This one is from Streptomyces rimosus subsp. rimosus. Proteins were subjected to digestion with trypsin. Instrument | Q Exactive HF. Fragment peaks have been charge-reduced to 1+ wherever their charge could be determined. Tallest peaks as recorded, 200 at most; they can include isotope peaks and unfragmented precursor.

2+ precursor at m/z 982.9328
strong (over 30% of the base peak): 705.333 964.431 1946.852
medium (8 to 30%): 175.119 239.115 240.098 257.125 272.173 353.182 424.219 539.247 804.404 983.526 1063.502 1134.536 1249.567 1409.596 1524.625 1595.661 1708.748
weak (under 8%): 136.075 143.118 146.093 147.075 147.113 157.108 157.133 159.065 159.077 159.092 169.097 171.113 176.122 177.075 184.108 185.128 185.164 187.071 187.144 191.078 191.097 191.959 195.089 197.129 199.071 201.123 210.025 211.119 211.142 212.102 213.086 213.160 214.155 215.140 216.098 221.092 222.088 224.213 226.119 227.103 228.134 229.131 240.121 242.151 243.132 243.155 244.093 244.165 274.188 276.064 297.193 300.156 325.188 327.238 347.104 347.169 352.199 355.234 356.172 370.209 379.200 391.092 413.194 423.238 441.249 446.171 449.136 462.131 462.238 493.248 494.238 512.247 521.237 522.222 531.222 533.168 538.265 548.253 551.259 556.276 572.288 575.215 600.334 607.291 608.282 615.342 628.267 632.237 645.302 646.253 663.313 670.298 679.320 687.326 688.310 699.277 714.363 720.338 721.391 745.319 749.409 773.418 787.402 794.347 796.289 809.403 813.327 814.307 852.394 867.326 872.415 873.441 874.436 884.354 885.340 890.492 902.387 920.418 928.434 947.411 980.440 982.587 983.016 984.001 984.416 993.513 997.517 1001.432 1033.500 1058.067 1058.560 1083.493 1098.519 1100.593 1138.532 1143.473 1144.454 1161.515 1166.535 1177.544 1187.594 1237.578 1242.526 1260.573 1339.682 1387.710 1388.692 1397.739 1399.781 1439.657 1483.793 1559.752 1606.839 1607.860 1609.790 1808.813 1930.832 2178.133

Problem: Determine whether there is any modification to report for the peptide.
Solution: Yes. Reportable: carbamidomethylation on C6 and carbamidomethylation on C10.

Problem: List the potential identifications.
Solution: QQLADC(+57.02)DAVC(+57.02)VPGGFGDR, 99%

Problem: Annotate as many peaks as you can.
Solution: 143.12: int(AV-CO); 157.11: y1-H2O; 157.13: int(LA-CO); 159.08: int(AD-CO); 171.11: int(AV); 175.12: y1; 176.12: y1 iso1; 185.13: int(LA); 187.07: int(AD); 197.13: int(VP); 212.10: int(PGG); 214.16: int(QL-CO); 229.13: a2; 239.12: b2-H2O; 240.10: b2-NH3; 242.15: int(QL); 243.16: int(QL) iso1; 257.13: b2; 276.06: int(DC(+57.02)); 300.16: int(LAD); 347.10: int(ADC(+57.02)); 347.17: y3; 352.20: b3-H2O; 353.18: b3-NH3; 370.21: b3; 391.09: int(DC(+57.02)D); 423.24: b4-H2O; 424.22: b4-NH3; 441.25: b4; 446.17: int(C(+57.02)DAV); 462.13: int(ADC(+57.02)D); 494.24: y4; 531.22: int(PGGFGD); 538.27: b5-H2O; 539.25: b5-NH3; 551.26: y5; 556.28: b5; 608.28: y6; 687.33: y7-H2O; 688.31: y7-NH3; 699.28: b6-NH3; 705.33: y7; 804.40: y8; 813.33: b7-H2O; 814.31: b7-NH3; 884.35: b8-H2O; 885.34: b8-NH3; 947.41: y9-NH3; 964.43: y9; 1001.43: b9; 1063.50: y10; 1134.54: y11; 1242.53: b11-H2O; 1249.57: y12; 1409.60: y13; 1524.63: y14; 1595.66: y15; 1708.75: y16

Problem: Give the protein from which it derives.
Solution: CTP synthase (pyrG, A0ABY3ZAP3), residues 347 to 364.

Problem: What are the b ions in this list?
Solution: b2, b3, b4, b5 and b9.